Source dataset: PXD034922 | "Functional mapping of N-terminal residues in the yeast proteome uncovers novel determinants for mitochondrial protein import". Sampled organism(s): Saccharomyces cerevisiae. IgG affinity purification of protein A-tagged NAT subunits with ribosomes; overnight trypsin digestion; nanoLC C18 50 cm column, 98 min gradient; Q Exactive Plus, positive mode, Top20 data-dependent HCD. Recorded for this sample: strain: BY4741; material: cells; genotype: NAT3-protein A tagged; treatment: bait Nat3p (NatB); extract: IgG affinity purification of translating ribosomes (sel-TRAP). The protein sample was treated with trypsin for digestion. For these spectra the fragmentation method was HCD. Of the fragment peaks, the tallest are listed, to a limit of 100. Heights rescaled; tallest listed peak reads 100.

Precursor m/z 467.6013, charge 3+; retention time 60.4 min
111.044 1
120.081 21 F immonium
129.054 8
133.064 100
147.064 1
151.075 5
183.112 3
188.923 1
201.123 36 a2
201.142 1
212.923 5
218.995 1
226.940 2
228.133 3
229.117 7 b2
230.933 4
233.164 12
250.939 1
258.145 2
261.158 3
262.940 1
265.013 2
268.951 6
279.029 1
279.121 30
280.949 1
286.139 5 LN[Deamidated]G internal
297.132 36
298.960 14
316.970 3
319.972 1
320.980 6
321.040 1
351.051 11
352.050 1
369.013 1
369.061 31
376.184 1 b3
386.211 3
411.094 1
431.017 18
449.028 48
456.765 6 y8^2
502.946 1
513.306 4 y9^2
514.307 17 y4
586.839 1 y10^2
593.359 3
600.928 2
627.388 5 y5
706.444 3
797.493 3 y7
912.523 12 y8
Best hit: DLFLN[Deamidated]GLLPNRK, 0.85
Modified residues: deamidation on N5; Theoretical neutral mass: 1399.7824 Da; Precursor mass error: -0.2 ppm; Share of listed intensity explained: 24%; Backbone bonds with an ion: 6 of 11; Observed mass: 1399.782 Da; Residues whose order the peaks leave open: D1-L2, G6-L7, P9-K12